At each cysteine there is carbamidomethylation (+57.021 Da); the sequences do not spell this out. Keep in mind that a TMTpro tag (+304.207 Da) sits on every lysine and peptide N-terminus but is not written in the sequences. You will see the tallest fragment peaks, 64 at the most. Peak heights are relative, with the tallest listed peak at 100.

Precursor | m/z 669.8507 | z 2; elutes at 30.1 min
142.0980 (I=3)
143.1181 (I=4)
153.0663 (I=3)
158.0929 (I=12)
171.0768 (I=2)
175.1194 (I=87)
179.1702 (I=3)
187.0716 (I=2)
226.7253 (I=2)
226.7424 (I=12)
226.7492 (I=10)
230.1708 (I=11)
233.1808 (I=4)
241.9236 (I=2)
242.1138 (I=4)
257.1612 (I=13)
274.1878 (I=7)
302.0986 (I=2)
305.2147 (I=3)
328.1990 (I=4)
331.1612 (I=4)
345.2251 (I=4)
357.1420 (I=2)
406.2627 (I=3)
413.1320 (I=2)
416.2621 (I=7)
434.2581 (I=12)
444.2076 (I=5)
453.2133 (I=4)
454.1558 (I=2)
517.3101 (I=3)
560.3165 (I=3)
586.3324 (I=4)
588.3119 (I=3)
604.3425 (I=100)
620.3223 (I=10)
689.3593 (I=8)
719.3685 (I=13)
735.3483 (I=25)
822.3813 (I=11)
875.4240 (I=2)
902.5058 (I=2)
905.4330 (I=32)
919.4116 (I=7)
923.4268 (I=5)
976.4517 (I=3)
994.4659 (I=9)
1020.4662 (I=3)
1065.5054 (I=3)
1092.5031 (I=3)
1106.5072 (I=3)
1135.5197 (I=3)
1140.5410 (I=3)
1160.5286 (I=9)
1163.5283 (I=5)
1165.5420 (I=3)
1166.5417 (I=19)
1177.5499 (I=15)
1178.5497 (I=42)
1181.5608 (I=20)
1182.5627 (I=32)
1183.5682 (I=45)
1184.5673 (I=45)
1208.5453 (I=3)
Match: EGEDSTAAVR (90%)
Molecular formula: C48[13C]7H92N14[15N]2O22; Precursor mass error: +9.0 ppm; Intensity explained: 52%; Bond coverage: 8 of 9; Protein match: Na(+)/dicarboxylate cotransporter 3 (Slc13a3, Q9Z0Z5); Residues: 175-184; Species: Rattus norvegicus; Order not fixed by the main ion series: G2-E3
Assigned peaks: 158.09 y1-NH3, 175.12 y1, 187.07 GE internal, 257.16 y2-NH3, 274.19 y2, 302.10 GED internal, 305.21 intact tag, 328.20 y3-NH3, 331.16 STAA internal, 345.23 y3, 406.26 a1, 416.26 y4, 434.26 b1, 517.31 y5, 586.33 y6-H2O, 604.34 y6, 620.32 b3, 719.37 y7, 735.35 b4, 822.38 b5, 905.43 y9, 923.43 b6, 976.45 b7-H2O, 994.47 b7, 1065.51 b8

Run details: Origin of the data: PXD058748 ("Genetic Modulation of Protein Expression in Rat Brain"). The sample derives from Rattus norvegicus. Proteins were subjected to digestion with trypsin. Tandem mass spectra were obtained on Orbitrap Fusion by means of HCD fragmentation.